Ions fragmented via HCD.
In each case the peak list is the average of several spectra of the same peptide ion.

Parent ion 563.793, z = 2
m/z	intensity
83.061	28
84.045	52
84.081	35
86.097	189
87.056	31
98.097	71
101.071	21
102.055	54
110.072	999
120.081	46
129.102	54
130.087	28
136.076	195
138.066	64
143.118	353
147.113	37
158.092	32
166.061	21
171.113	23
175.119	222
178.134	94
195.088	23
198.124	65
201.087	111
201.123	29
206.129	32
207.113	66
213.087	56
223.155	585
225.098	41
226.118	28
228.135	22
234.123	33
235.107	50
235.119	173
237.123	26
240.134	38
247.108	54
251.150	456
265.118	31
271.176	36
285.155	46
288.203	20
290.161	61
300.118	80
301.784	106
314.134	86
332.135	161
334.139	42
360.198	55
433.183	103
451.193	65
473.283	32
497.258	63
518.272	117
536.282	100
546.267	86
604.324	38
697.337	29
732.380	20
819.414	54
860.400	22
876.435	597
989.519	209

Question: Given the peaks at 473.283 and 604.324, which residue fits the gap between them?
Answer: A difference of 131.041 is observed; it matches methionine (M), residue mass 131.040.

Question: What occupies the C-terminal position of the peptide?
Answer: Arginine (R).

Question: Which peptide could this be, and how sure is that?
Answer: HLGSQMANIR, probability 0.99

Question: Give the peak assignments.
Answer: 84.05 immonium Q-NH3, 86.10 immonium L/I, 87.06 immonium N, 101.07 immonium Q, 110.07 immonium H, 143.12 internal LG-CO, 158.09 y1-NH3, 171.11 internal LG, 175.12 y1, 223.16 a2, 228.14 internal NI, 251.15 b2, 271.18 y2-NH3, 288.20 y2, 290.16 b3-H2O, 473.28 y4, 604.32 y5, 732.38 y6, 819.41 y7, 876.44 y8, 989.52 y9

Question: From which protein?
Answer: Biosynthetic arginine decarboxylase (speA, P21170), residues 272 to 281.

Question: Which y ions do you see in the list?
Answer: y1, y2, y4, y5, y6, y7, y8 and y9.